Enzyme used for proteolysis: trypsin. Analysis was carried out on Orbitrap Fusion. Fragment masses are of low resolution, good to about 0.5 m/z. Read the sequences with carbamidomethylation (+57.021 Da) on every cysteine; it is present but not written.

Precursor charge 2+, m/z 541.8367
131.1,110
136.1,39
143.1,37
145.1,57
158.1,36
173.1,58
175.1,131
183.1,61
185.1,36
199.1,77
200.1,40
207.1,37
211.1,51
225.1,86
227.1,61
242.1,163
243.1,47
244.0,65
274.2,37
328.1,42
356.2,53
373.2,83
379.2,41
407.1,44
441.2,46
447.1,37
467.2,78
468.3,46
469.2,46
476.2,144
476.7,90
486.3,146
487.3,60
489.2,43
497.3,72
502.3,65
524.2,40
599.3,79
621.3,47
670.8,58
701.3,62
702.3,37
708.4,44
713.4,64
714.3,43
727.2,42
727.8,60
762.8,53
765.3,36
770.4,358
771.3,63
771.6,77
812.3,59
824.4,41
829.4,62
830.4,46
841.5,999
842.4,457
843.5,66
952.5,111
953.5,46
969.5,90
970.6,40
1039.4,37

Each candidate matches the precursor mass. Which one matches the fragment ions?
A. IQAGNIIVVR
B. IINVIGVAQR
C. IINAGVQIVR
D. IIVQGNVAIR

A, namely IQAGNIIVVR. b and y ions matched: 10 for A, 3 for B, 5 for C and 4 for D.

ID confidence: near certain
Peak identities: 158.1 = y1-NH3, 175.1 = y1, 225.1 = b2-NH3, 242.1 = b2, 274.2 = y2, 356.2 = y3-NH3, 373.2 = y3, 467.2 = b5-NH3, 486.3 = y4, 487.3 = y4 M+1, 599.3 = y5, 713.4 = y6, 770.4 = y7, 771.3 = y7 M+1, 841.5 = y8, 842.4 = y8 M+1, 952.5 = y9-NH3, 953.5 = y9-NH3 M+1, 969.5 = y9, 970.6 = y9 M+1